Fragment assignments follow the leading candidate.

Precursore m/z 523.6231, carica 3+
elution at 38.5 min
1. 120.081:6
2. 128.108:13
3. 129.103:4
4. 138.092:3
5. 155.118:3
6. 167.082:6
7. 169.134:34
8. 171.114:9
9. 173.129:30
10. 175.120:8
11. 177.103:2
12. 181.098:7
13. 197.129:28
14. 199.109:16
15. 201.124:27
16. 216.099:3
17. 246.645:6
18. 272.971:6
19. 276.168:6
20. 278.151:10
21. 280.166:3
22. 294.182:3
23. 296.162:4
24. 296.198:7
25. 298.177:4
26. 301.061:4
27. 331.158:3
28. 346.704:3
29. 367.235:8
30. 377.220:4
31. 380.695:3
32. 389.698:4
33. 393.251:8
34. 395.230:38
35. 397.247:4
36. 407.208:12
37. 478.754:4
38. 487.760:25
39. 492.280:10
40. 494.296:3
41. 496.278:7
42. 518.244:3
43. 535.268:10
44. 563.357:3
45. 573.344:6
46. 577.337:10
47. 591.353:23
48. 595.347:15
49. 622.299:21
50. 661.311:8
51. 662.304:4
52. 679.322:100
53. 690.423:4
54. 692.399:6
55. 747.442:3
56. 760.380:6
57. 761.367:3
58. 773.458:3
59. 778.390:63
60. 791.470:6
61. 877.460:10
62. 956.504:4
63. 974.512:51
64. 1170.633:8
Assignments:
  175.12 y1
  276.17 y2
  407.21 y3
  535.27 y4
  622.30 y5
  679.32 y6
  778.39 y7
  389.70 y7²⁺
  877.46 y8
  974.51 y9
  487.76 y9²⁺
  1170.63 y11
  201.12 b2
  298.18 b3
  496.28 b5
  595.35 b6
  692.40 b7
  791.47 b8
  518.24 y4-NH3
  661.31 y6-H2O
  331.16 y6-H2O²⁺
  760.38 y7-H2O
  761.37 y7-NH3
  380.70 y7-H2O²⁺
  956.50 y9-H2O
  478.75 y9-H2O²⁺
  280.17 b3-H2O
  577.34 b6-H2O
  773.46 b8-H2O
  173.13 a2
  169.13 PV-CO internal
  171.11 TP-CO internal
  181.10 TP-H2O internal
  197.13 PV internal
  199.11 TP internal
  216.10 SQ internal
  278.15 PTP-H2O internal
  294.18 PVP internal
  296.16 PTP internal
  296.20 VPV internal
  393.25 PVPV internal
  395.23 PTPV internal
  492.28 PTPVP internal
  591.35 PTPVPV internal
Peptide: VTPTPVPVVGSQMTR (99%)
Modifications: none; Calculated mass: 1567.8392 Da; Mass error: +5.3 ppm; Cleavages seen: 13 of 14; Protein match: Splicing factor U2AF 65 kDa subunit (U2AF2, P26368); Order not shown by the fragments: V1-T2

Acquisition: Derived from Homo sapiens. Precursors were fragmented using HCD.